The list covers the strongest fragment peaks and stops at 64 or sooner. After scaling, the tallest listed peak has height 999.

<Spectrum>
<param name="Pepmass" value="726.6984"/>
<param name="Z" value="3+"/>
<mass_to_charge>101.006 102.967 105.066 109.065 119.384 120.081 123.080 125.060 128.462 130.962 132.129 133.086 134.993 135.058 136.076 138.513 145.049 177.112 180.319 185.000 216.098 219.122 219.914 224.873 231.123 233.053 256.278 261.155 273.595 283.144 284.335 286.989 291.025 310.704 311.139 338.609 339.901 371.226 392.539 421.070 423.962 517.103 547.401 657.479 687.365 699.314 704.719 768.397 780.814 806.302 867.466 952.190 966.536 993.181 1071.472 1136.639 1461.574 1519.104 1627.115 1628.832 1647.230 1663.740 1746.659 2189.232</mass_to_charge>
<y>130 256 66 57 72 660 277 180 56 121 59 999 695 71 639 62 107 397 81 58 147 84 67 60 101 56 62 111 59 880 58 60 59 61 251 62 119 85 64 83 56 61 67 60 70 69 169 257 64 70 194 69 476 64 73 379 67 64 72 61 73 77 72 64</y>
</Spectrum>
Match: FYSQGDGSTVGIVVAHDAINK
How sure: strong
Modified residues: none | Elemental formula: C96H148N26O32 | Monoisotopic mass: 2177.0753 Da | Explained intensity: 38% | Stretches of unproven order: F1-Y2, S3-V10, G11-I12, A15-I19, N20-K21
Peak annotations:
- 261.155: y2
- 768.397: y7
- 867.466: y8
- 966.536: y9
- 1136.639: y11
- 311.139: b2
- 283.144: a2
- 371.226: TVGI internal
- 120.081: immonium F
- 136.076: immonium Y

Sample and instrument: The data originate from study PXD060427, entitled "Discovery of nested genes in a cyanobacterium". The sample is from Synechocystis sp. PCC 6803. The study combined ribosome profiling and deep proteomics to identify nested genes in the cyanobacterium Synechocystis sp. PCC 6803. FLAG-tagged proteins, including nested-gene products and their host-gene products, with sfGFP-FLAG as control, were expressed from a rhamnose-inducible plasmid and subjected to anti-FLAG co-immunoprecipitation in triplicate. High-density culture, rhamnose induction 24 h, bead lysis, DDM solubilisation, anti-FLAG M2 co-IP, FLAG peptide elution; Lys-C/trypsin digestion, StageTip cleanup; EASY-nLC 1200 C18 36 min gradient, Q Exactive HF DDA top7 HCD. Conditions of this sample: strain: PCC 6803; material: cells; genotype: wild type with plasmid pVZ322S expressing Slr1079-3xFLAG; treatment: bait: Slr1079-3xFLAG; time: 24 h after rhamnose induction; medium: CD medium (high-density cultivation); extract: anti-FLAG co-immunoprecipitation eluate. The proteins were cleaved with trypsin. The mass spectrometer was Q Exactive HF. Fragment peaks have been charge-reduced to 1+ wherever their charge could be determined.